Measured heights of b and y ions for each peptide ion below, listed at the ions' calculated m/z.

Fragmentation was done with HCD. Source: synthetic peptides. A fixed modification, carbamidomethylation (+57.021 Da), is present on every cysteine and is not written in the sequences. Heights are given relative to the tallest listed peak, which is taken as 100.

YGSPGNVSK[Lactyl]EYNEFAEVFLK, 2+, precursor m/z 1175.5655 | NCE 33
147.113=66 [y1]
221.092=33 [b2]
260.197=63 [y2]
308.124=14 [b3]
407.265=100 [y3]
462.198=20 [b5]
506.334=66 [y4]
576.241=7 [b6]
635.376=33 [y5]
675.310=38 [b7]
706.413=45 [y6]
749.328=12 [b13++]
853.482=44 [y7]
982.524=25 [y8]
1022.007=25 [y17++]
1096.567=36 [y9]
1259.631=55 [y10]
1388.673=54 [y11]
1588.789=25 [y12]
1675.821=77 [y13]
1945.954=9 [y16]

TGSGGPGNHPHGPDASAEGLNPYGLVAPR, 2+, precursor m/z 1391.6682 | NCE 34
175.119=11 [y1]
272.172=23 [y2]
343.209=20 [y3]
442.277=15 [y4]
612.383=18 [y6]
628.269=9 [b8]
765.327=100 [b9]
862.380=16 [b10]
872.499=41 [y8]
955.922=14 [b21++]
960.982=21 [y19++]
986.542=18 [y9]
999.439=38 [b11]
1009.508=23 [y20++]
1056.461=20 [b12]
1156.647=32 [y11]
1212.096=8 [y24++]
1268.540=27 [b14]
1269.118=7 [y26++]
1285.690=9 [y12]
1339.577=7 [b15]
1356.727=9 [y13]
1443.759=15 [y14]
1514.796=61 [y15]
1726.876=25 [y17]
1783.897=45 [y18]
1796.795=7 [b20]
1920.956=9 [y19]

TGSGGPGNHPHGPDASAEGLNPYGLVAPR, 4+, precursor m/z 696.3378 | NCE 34
159.076=7 [b2]
175.119=8 [y1]
246.108=2 [b3]
272.172=11 [y2]
303.130=2 [b4]
343.209=20 [y3]
360.151=2 [b5]
436.753=30 [y8++]
442.277=31 [y4]
493.775=2 [y9++]
500.223=2 [b11++]
555.361=16 [y5]
612.383=100 [y6]
628.269=5 [b8]
634.774=11 [b14++]
670.292=9 [b15++]
713.808=10 [b16++]
749.327=19 [b17++]
765.327=12 [b9]
775.446=41 [y7]
813.848=18 [b18++]
842.359=69 [b19++]
862.380=2 [b10]
872.499=81 [y8]
898.901=15 [b20++]
955.922=28 [b21++]
986.542=13 [y9]
999.439=8 [b11]
1056.461=3 [b12]
1114.491=3 [b24++]
1268.540=3 [b14]
1497.646=2 [b17]

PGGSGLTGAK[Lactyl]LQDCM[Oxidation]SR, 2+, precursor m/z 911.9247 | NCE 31
155.081=67 [b2]
175.119=100 [y1]
212.103=69 [b3]
262.151=41 [y2]
299.135=67 [b4]
356.156=33 [b5]
409.186=14 [y3]
469.241=96 [b6]
506.277=10 [b11++]
570.288=34 [b7]
627.310=24 [b8]
698.347=36 [b9]
707.835=4 [b14++]
898.463=39 [b10]
925.387=7 [y7]
1011.547=7 [b11]

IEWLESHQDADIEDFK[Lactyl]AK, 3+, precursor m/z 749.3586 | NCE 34
147.113=29 [y1]
218.150=40 [y2]
243.134=100 [b2]
418.266=49 [y3]
429.213=29 [b3]
448.219=1 [b7++]
542.297=3 [b4]
565.334=58 [y4]
662.794=2 [b11++]
671.340=2 [b5]
680.361=48 [y5]
719.336=2 [b12++]
744.852=23 [y12++]
758.372=2 [b6]
788.368=23 [y13++]
809.404=71 [y6]
852.889=26 [y14++]
895.431=3 [b7]
909.431=28 [y15++]
922.488=34 [y7]
1002.471=45 [y16++]
1023.489=4 [b8]
1037.515=31 [y8]
1066.992=16 [y17++]
1108.552=28 [y9]
1138.516=13 [b9]
1209.553=5 [b10]
1223.579=46 [y10]
1324.580=34 [b11]
1351.638=29 [y11]
1488.697=10 [y12]
1575.729=8 [y13]
1704.771=4 [y14]

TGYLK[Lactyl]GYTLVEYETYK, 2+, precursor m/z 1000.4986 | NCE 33
147.113=36 [y1]
159.076=13 [b2]
310.176=15 [y2]
322.140=100 [b3]
411.224=19 [y3]
435.224=21 [b4]
540.266=14 [y4]
703.330=24 [y5]
832.372=26 [y6]
1145.573=16 [y9]
1308.636=14 [y10]
1365.657=24 [y11]

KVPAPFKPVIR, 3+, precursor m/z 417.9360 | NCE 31
175.119=33 [y1]
228.171=12 [b2]
242.666=15 [y4++]
288.203=9 [y2]
306.713=3 [y5++]
320.694=1 [b6++]
380.247=1 [y6++]
387.271=2 [y3]
396.261=9 [b4]
428.774=100 [y7++]
464.292=13 [y8++]
484.324=79 [y4]
512.819=60 [y9++]
562.353=8 [y10++]
612.419=14 [y5]
640.382=5 [b6]
759.488=9 [y6]
768.477=2 [b7]
856.540=23 [y7]
927.577=3 [y8]

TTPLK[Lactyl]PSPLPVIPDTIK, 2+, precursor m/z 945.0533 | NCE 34
147.113=21 [y1]
203.103=5 [b2]
260.197=4 [y2]
300.155=3 [b3]
361.245=12 [y3]
413.239=10 [b4]
441.768=4 [y8++]
573.324=100 [y5]
613.356=5 [b5]
686.408=20 [y6]
738.937=5 [y13++]
882.529=56 [y8]
995.614=2 [y9]
1092.666=27 [y10]
1179.698=9 [y11]
1276.751=100 [y12]
1476.867=4 [y13]